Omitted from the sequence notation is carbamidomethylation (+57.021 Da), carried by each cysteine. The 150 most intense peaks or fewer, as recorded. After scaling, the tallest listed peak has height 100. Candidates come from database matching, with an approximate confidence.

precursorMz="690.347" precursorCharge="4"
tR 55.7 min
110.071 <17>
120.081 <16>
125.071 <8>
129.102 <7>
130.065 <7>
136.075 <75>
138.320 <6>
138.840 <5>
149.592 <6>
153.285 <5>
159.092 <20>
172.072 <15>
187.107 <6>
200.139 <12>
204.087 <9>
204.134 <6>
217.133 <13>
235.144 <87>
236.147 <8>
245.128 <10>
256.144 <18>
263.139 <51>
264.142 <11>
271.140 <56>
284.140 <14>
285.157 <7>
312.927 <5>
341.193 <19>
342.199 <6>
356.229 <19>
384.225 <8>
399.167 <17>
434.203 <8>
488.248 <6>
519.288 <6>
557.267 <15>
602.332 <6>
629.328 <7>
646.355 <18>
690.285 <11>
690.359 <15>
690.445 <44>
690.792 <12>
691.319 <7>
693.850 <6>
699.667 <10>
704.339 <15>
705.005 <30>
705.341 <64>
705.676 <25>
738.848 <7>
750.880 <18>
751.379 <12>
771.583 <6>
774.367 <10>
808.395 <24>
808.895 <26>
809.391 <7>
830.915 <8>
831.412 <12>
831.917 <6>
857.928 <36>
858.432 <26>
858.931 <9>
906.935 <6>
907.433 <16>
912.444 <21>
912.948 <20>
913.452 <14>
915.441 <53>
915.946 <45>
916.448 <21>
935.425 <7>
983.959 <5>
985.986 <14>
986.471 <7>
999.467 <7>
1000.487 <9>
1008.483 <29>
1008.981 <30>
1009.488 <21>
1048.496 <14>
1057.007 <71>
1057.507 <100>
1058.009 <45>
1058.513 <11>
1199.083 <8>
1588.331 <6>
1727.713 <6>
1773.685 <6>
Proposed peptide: VYVGNLPWDVDNGRLEQVFSEHGK
Assignment confidence: 0.99
Other contenders: none
PTMs: none | Chemical formula: C124H184N34O38 | Bonds covered: 12 of 23 | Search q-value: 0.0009
Peaks accounted for: 110.071 is imm H; 120.081 is imm F; 129.102 is y1-H2O+; 136.075 is imm Y; 159.092 is imm W; 172.072 is int(GN); 187.107 is y2-NH3+; 204.134 is y2+; 235.144 is a2+; 236.147 is a2+ M+1; 245.128 is b2-H2O+; 256.144 is int(PW-CO); 263.139 is b2+; 264.142 is b2+ M+1; 271.140 is int(VGN); 284.140 is int(PW); 285.157 is int(GNL); 341.193 is y3+; 342.199 is y3+ M+1; 384.225 is int(VGNL); 399.167 is int(PWD); 434.203 is int(YVGN); 557.267 is y5+; 629.328 is b6-NH3+; 646.355 is b6+; 704.339 is y6+; 705.005 is y18+++; 705.341 is y18+++ M+1; 705.676 is y18+++ M+2; 750.880 is y13++; 751.379 is y13++ M+1; 808.395 is y14++; 808.895 is y14++ M+1; 809.391 is y14++ M+2; 857.928 is y15++; 858.432 is y15++ M+1; 858.931 is y15++ M+2; 906.935 is y16-NH3++; 915.441 is y16++; 915.946 is y16++ M+1; 916.448 is y16++ M+2; 999.467 is y17-H2O++; 1008.483 is y17++; 1008.981 is y17++ M+1; 1009.488 is y17++ M+2; 1048.496 is y18-NH3++; 1057.007 is y18++; 1057.507 is y18++ M+1; 1058.009 is y18++ M+2; 1058.513 is y18++ M+3; 1199.083 is y21++

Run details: Sample conditions: organism: Brassica napus; material: rapeseed protein isolate; extract: alkaline extraction, acid precipitation, soluble at pH 7.2, ultrafiltration 3 kDa. Proteolytic enzyme: trypsin. Fragmentation: HCD; instrument: Orbitrap Exploris 480.